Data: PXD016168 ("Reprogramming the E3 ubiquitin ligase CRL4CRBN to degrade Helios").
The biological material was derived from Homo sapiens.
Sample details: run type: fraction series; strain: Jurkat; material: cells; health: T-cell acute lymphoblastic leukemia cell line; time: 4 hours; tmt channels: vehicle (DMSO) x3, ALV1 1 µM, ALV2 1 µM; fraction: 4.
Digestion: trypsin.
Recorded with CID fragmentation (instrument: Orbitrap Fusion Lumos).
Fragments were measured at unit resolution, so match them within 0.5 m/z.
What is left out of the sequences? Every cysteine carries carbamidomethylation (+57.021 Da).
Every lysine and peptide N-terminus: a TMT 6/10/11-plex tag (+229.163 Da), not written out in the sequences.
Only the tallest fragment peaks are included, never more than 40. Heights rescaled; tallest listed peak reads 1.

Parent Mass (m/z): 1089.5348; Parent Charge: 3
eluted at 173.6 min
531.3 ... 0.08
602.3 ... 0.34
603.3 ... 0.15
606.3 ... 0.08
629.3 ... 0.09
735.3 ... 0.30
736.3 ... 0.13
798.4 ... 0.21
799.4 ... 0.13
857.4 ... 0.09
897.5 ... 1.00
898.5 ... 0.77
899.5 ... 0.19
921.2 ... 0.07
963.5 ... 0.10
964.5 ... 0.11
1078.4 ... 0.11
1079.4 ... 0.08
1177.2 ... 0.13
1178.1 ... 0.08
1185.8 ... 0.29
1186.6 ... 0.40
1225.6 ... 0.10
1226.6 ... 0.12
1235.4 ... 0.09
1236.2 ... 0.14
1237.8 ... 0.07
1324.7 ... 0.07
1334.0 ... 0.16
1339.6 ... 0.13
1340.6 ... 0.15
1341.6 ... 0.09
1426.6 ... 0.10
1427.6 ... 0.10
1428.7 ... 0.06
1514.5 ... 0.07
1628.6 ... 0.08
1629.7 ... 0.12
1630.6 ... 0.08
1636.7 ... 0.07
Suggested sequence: ETAAPVVPELSSDIDSSNFDDIEDDK
Confidence: 0.99
Molecular formula: C134[13C]8H222N30[15N]2O55
Monoisotopic mass: 3265.5767 Da
Error: +1.8 ppm
Matched intensity: 56%
Bonds covered: 12 of 25
Source protein: Rho-associated protein kinase 2 (ROCK2, O75116)
Taxon: Homo sapiens
Neutral mass: 3265.583 Da
Matched peaks: 531.3 is b3 | 602.3 is b4 | 603.3 is b4 13C | 606.3 is y3 | 735.3 is y4 | 736.3 is y4 13C | 798.4 is b6 | 799.4 is b6 13C | 897.5 is b7 | 921.2 is b16^2 | 963.5 is y6 | 964.5 is b17^2 | 1078.4 is y7 | 1079.4 is y7 13C | 1185.8 is y19^2 | 1225.6 is y8 | 1235.4 is y20^2 | 1339.6 is y9 | 1426.6 is y10 | 1427.6 is y10 13C | 1628.6 is y12